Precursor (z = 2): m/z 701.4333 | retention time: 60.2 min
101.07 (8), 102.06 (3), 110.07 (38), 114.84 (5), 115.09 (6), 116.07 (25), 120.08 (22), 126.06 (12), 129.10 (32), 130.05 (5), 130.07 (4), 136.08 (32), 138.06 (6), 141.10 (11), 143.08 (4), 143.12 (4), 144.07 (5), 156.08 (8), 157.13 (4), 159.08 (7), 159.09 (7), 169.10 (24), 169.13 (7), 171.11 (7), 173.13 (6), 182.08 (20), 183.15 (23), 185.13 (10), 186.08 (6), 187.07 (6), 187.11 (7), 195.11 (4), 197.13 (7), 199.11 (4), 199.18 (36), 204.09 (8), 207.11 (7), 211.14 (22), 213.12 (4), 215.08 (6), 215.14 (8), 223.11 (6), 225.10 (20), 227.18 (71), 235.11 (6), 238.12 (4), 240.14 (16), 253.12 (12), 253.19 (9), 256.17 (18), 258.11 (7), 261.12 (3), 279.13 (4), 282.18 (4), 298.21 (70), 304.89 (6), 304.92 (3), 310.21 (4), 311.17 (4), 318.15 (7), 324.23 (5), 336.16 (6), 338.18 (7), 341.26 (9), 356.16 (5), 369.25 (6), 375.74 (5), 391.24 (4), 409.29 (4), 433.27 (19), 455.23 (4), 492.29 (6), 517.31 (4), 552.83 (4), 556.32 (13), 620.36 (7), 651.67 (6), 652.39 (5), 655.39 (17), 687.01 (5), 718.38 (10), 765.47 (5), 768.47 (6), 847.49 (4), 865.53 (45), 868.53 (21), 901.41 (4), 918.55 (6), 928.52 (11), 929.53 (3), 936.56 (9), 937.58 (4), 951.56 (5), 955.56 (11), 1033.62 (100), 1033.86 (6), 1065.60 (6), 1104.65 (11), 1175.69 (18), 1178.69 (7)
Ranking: {"LLAAPAPIVAARAAP": "99%"}
Formula: C65H112N18O16
Precursor error: +1.2 ppm
Bonds covered: 10 of 14
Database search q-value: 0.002
From protein: Larval cuticle protein A2B (HERILL_LOCUS6310, A0A7R8YT67)
Neutral mass: 1400.852 Da
Annotated peaks:
- y1, 116.07
- y2, 187.11
- y6, 556.32
- y7, 655.39
- y8, 768.47
- y9, 865.53
- y9++, 433.27
- y10, 936.56
- y11, 1033.62
- y11++, 517.31
- y12, 1104.65
- y12++, 552.83
- y13, 1175.69
- b2, 227.18
- b3, 298.21
- b4, 369.25
- y2-H2O, 169.10
- y3-H2O, 240.14
- a2, 199.18
- a4, 341.26
- internal LAA, 256.17
- internal API, 282.18
- internal PIV, 310.21
- internal AAPA, 311.17

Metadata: Biological source: Hermetia illucens. Conditions of this sample: material: whole larvae; time: fifth-instar larvae, 24 h after challenge; treatment: untreated control; extract: 8 M urea lysate, ultrafiltration filtrate (peptides). Undigested sample; no protease applied. Fragment spectra were generated by HCD and measured on Q Exactive HF-X.